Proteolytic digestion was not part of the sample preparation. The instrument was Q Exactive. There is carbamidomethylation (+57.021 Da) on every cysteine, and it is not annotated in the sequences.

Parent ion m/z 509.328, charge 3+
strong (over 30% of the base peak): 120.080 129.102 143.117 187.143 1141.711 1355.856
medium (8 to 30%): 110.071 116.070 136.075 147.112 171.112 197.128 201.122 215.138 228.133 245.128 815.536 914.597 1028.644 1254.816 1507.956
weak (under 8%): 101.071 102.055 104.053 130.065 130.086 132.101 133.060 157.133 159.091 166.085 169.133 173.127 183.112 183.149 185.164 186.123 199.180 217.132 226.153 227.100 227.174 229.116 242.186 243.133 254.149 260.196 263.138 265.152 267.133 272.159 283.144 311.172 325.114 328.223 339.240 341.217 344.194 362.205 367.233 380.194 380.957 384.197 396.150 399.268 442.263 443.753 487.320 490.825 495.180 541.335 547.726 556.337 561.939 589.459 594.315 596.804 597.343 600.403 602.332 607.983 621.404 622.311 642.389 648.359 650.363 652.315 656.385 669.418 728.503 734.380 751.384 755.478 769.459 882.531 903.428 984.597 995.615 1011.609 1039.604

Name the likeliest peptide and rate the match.
GITLLNVSKLNILK, high

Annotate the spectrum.
y1-H2O at 129.102; y1-NH3 at 130.086; a2 at 143.117; y1 at 147.112; b2 at 171.112; y3^2+ at 187.143; internal IT-H2O at 197.128; internal LL-CO at 199.180; internal IT at 215.138; internal LL at 227.174; internal LN at 228.133; y2-H2O at 242.186; b3-H2O at 254.149; y2 at 260.196; b3 at 272.159; internal ITL at 328.223; internal LLN at 341.217; b4-H2O at 367.233; y7-H2O^2+ at 399.268; internal TLLN at 442.263; y4 at 487.320; y5 at 600.403; y12-H2O^2+ at 669.418; y6 at 728.503; y7 at 815.536; y8 at 914.597; y9-NH3 at 1011.609; y9 at 1028.644; y10 at 1141.711; y11 at 1254.816; y12 at 1355.856

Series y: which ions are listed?
y1, y2, y3, y4, y5, y6, y7, y8, y9, y10, y11 and y12.

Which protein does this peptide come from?
Large ribosomal subunit protein uL4 (Rpl4, Q9D8E6), residues 226 to 239.